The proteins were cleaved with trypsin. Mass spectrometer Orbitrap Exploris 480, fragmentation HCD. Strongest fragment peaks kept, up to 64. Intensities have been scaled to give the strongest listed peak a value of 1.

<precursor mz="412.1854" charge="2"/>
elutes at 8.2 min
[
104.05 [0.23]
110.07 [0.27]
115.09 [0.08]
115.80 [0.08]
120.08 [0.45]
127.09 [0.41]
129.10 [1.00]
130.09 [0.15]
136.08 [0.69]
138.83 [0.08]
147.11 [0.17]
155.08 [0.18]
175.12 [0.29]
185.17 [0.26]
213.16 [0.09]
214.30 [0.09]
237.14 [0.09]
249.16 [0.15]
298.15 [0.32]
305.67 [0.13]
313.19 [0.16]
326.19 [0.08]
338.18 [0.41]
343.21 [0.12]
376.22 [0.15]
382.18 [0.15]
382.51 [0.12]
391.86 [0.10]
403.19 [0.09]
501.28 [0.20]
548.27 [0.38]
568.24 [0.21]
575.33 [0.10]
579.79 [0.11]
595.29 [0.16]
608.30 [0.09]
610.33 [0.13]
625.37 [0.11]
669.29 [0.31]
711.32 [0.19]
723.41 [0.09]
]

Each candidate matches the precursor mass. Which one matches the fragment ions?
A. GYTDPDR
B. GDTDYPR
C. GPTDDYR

C, namely GPTDDYR. b and y ions matched: 1 for A, 1 for B and 5 for C.

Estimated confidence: highly likely
Annotated peaks:
| m/z | ion |
|---|---|
| 127.09 | a2 |
| 136.08 | imm. Y |
| 155.08 | b2 |
| 175.12 | y1 |
| 338.18 | y2 |
| 403.19 | precursor-H2O++ |
| 568.24 | y4 |
| 669.29 | y5 |